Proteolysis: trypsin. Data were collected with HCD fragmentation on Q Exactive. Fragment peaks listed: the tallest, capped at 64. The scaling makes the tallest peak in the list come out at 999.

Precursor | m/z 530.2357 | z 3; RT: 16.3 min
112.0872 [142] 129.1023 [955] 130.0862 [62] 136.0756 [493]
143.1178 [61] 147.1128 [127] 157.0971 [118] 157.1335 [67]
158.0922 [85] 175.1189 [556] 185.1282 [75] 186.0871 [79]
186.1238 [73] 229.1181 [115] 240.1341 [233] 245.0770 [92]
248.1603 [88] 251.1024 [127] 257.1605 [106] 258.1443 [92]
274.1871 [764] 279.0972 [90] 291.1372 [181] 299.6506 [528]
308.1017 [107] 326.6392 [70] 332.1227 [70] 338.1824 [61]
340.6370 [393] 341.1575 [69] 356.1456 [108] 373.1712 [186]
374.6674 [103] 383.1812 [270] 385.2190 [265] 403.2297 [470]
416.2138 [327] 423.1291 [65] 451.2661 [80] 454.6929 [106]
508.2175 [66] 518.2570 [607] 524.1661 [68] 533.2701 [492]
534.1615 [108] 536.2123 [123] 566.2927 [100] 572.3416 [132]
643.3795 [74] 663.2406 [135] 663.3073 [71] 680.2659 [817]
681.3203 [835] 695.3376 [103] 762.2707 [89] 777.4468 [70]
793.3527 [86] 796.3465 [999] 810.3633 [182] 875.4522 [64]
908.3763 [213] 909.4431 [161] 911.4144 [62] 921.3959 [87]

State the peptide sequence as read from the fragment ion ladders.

Precursor m/z 530.2357 at 3+ works out to 1587.685 Da neutral mass.

From a start of water plus a proton (19.018), the y ions read from the C-terminal end:
y1 175.1189: +156.1011 = R
y2 274.1871: +99.0682 = V
y3 403.2297: +129.0426 = E
y4 518.2570: +115.0273 = D
y5 681.3203: +163.0633 = Y
y6 796.3465: +115.0262 = D
Delta mass, final y ion to intact peptide (MH+): 792.35 = a gap, left open

b series, reading in from the N-terminus, initial value a proton (1.007):
b2 258.1443: +257.1370 = a gap (could be E + K, or R + T, in either order)
b3 373.1712: +115.0269 = D
b4 524.1661: +150.9949 = C(+47.98)
b5 680.2659: +156.0998 = R
b6 793.3527: +113.0868 = L/I
b7 908.3763: +115.0236 = D

That gives <257.1370>DC[Trioxidation]RLDYDEVR; these steps do not settle the rest. L is written for L/I.

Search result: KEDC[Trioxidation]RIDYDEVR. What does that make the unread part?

KE weighs 257.138, for the gap of 257.1370.
Its calculated mass is 1587.684 Da, and the precursor gives 1587.685.

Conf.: 0.90
Explained peaks:
m/z 796.3465: y6
m/z 681.3203: y5
m/z 680.2659: b5
m/z 274.1871: y2
m/z 518.2570: y4
m/z 175.1189: y1
m/z 136.0756: imm. Y
m/z 533.2701: y8++
m/z 403.2297: y3
m/z 340.6370: b5++
m/z 385.2190: y3-H2O
m/z 240.1341: b2-H2O
m/z 908.3763: b7
m/z 373.1712: b3
m/z 112.0872: imm. R-NH3
m/z 663.2406: b5-NH3
m/z 251.1024: int DY-CO
m/z 536.2123: int DC[Trioxidation]RI
m/z 229.1181: int ID
m/z 356.1456: b3-NH3
m/z 308.1017: int C[Trioxidation]R
m/z 454.6929: b7++
m/z 257.1605: y2-NH3
m/z 245.0770: int ED
m/z 258.1443: b2
m/z 279.0972: int DY
m/z 793.3527: b6
m/z 158.0922: y1-NH3
m/z 663.3073: y5-H2O
m/z 332.1227: b5-NH3++
m/z 524.1661: b4
m/z 423.1291: int DC[Trioxidation]R